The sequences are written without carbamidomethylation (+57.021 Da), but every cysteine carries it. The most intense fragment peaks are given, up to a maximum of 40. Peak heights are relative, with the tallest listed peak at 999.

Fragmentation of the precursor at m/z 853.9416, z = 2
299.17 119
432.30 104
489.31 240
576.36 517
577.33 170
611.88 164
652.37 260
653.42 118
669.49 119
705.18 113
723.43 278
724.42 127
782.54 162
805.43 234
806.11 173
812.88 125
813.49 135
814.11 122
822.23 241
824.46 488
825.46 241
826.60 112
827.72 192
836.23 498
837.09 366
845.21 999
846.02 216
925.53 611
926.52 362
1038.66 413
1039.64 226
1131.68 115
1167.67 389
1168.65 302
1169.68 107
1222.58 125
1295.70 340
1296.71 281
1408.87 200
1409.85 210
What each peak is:
* 432.30 = y4
* 489.31 = y5 +G
* 576.36 = y6 +S
* 723.43 = y7 +M[+15.9949]
* 824.46 = y8 +T
* 925.53 = y9 +T
* 1038.66 = y10 +L
* 1167.67 = y11 +E
* 1295.70 = y12 +Q
* 1408.87 = y13 +I
* 705.18 = y13++
* 299.17 = b3 +QAV
* 669.49 = b6 +IQE
* 782.54 = b7 +L
* 1131.68 = b10 +TTM[+15.9949]
* 652.37 = b6-NH3
* 845.21 = p-H2O++
* 577.33 = y6 isotope
* 653.42 = b6-NH3 isotope
* 724.42 = y7 isotope
* 825.46 = y8 isotope
* 926.52 = y9 isotope
* 1039.64 = y10 isotope
* 1168.65 = y11 isotope
* 1296.71 = y12 isotope
* 1409.85 = y13 isotope
Call: QAVIQELTTM[+15.9949]SGGTVR, 0.99
Modifications: oxidation on M10 | Mass error: +1.0 ppm | Explained intensity: 73% | Cleavages seen: 10 of 15 | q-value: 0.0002 | From protein: Flagellar associated protein (CHLRE_12g487700v5, A0A2K3D2B3) | Residues: 691-706 | Observed mass: 1705.869 Da

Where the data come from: The biological source of the sample is Chlamydomonas reinhardtii. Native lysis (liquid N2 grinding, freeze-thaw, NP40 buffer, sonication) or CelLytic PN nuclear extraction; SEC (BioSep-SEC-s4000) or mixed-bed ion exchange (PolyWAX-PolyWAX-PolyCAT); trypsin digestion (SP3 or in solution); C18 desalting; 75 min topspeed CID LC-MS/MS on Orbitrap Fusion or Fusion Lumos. Recorded for this sample: run type: fraction series; strain: UTEX 2337 (cell wall-less); material: whole cells; extract: nuclear extract (CelLytic PN kit); method: size exclusion fractionation (BioSep-SEC-s4000), Orbitrap Fusion; fraction: 27. The protease here was trypsin. Low-resolution MS/MS; allow 0.5 m/z on fragment masses.